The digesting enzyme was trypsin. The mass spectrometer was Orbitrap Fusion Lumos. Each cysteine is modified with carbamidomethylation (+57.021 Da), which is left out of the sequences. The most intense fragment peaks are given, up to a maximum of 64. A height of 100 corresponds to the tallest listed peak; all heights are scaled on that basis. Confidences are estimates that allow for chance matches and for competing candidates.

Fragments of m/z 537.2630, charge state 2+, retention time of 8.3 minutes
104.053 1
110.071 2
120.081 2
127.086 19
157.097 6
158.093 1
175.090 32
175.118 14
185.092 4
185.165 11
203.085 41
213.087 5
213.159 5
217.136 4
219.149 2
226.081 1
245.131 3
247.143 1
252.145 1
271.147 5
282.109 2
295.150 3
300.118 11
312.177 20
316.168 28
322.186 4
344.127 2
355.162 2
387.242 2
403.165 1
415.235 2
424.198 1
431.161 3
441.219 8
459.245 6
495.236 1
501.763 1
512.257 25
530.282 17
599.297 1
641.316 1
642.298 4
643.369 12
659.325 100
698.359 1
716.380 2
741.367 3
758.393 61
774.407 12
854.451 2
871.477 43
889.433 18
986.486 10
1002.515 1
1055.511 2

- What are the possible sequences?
  * SPDMLAHFR [99%]

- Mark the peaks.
  175.118 → y1+
322.186 → y2+
459.245 → y3+
530.282 → y4+
643.369 → y5+
774.407 → y6+
889.433 → y7+
986.486 → y8+
185.092 → b2+
300.118 → b3+
431.161 → b4+
158.093 → y1-NH3+
282.109 → b3-H2O+
157.097 → a2+
403.165 → a4+
316.168 → internal MLA
344.127 → internal PDM
104.053 → imm(M)
110.071 → imm(H)
120.081 → imm(F)

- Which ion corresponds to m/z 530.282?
  m/z 530.282 is y4+: the last 4 residues (AHFR), charge 1+.